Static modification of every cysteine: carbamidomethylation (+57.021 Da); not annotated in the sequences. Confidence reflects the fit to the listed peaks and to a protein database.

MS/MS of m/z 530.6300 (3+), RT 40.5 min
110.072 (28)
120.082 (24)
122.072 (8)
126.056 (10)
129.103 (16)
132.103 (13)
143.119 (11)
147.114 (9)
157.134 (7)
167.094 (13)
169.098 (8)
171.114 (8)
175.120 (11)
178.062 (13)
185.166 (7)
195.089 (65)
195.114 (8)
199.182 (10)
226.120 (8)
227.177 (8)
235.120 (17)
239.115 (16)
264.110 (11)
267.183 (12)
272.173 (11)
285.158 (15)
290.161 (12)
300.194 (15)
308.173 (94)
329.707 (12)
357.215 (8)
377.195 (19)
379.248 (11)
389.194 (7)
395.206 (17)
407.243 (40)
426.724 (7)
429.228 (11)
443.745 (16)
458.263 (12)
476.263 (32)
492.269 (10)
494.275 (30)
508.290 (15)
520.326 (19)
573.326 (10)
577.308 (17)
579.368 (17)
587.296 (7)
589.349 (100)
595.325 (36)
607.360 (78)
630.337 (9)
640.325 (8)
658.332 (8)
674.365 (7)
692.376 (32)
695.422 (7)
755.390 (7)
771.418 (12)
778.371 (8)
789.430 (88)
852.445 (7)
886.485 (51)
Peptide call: GHLVLSPPPPHTGPAL
ID confidence: 90%
Close rivals: none found
Mods: none
Calculated monoisotopic mass: 1588.8726 Da
Matched intensity: 69%
Protein match: Glutathione hydrolase 7 (GGT7, Q9UJ14)
Assignments:
ion	m/z
immonium H	110.072
y1	132.103
a2	167.094
int(PA)	169.098
b2	195.089
int(PP)	195.114
int(GPA)	226.120
int(PH)	235.120
int(HT)	239.115
b3-H2O	290.161
y3	300.194
b3	308.173
y4	357.215
a4	379.248
b4	407.243
int(PPPH)	429.228
y9²⁺	443.745
y5	458.263
y10²⁺	492.269
b5	520.326
y6-H2O	577.308
a6	579.368
int(PPPHTG)	587.296
b6-H2O	589.349
y6	595.325
b6	607.360
y7-H2O	674.365
y7	692.376
y8-H2O	771.418
y8	789.430
y9	886.485

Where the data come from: Sample: Homo sapiens. The spectra were recorded with HCD fragmentation.